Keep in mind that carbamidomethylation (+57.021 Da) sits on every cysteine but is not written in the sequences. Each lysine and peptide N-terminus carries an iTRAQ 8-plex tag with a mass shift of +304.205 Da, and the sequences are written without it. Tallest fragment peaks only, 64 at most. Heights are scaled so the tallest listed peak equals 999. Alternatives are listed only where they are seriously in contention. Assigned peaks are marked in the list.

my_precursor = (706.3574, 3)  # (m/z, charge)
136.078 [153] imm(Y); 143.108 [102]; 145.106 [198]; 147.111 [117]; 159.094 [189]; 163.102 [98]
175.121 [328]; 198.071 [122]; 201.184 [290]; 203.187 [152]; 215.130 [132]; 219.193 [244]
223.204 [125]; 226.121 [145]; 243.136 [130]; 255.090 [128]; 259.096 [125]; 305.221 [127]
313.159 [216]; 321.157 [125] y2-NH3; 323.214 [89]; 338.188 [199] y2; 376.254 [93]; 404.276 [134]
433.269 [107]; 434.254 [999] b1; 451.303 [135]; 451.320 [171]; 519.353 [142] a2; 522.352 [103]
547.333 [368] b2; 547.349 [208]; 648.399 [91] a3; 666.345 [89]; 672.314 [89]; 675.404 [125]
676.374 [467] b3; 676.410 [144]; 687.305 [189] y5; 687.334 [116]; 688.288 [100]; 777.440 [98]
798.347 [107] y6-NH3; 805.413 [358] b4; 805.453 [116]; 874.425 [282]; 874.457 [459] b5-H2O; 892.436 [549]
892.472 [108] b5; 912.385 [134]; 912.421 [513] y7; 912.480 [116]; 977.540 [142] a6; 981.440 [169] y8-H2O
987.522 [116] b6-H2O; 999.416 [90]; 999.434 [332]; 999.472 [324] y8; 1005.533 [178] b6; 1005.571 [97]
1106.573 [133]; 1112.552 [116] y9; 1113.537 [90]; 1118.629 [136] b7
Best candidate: ELEESLISPQSFDRY, 0.99
PTMs: only the fixed ones; Theoretical neutral mass: 2116.0631 Da; Precursor mass error: -6.0 ppm; Intensity explained: 45%; Bonds covered: 10 of 14; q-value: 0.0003

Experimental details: Source species: Arachis hypogaea. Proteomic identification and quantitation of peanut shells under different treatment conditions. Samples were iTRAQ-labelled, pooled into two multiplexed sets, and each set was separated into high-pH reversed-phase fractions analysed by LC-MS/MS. Conditions of this sample: run type: fraction series; material: shell; extract: high-pH reversed-phase peptide fraction; itraq channels: mixed treatment conditions. Digestion was done with trypsin. For these measurements the instrument was TripleTOF 5600.